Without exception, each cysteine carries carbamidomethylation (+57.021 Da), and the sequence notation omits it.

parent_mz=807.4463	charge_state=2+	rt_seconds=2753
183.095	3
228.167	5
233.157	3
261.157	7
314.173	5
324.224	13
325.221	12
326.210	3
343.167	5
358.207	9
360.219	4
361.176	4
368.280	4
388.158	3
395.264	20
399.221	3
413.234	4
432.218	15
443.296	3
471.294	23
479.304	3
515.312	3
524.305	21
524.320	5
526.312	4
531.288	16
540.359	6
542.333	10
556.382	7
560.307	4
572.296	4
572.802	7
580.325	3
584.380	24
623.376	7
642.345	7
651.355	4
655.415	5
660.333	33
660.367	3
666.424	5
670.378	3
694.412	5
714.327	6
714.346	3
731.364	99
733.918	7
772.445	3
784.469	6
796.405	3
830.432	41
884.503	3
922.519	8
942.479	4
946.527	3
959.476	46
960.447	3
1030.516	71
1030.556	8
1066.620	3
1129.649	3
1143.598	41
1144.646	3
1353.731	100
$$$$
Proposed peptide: FLPLLAEVAEVAEGR (confidence 0.99)
PTMs: none
Calculated monoisotopic mass: 1612.8825 Da
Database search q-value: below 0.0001
Species: Caulobacter vibrioides
Observed mass: 1612.878 Da
Residues the ladder does not order: A12-R15
Labelled peaks:
432.218	y_4
531.288	y_5
660.333	y_6
731.364	y_7
830.432	y_8
959.476	y_9
1030.516	y_10
1143.598	y_11
572.296	y_11^2
1353.731	y_13
733.918	y_14^2
261.157	b_2
358.207	b_3
471.294	b_4
584.380	b_5
655.415	b_6
784.469	b_7
343.167	y_3-H2O
714.346	y_7-NH3
556.382	a_5
324.224	int. LPL
395.264	int. PLLA
399.221	int. VAEV
524.305	int. PLLAE
623.376	int. PLLAEV

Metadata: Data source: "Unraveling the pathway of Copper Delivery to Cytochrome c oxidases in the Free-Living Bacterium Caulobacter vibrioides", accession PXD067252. The sample was obtained from Caulobacter vibrioides NA1000. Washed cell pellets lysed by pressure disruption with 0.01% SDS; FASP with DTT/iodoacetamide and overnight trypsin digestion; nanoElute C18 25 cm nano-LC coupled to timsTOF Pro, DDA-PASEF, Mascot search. The proteins underwent trypsin digestion. Instrument for these spectra: timsTOF Pro.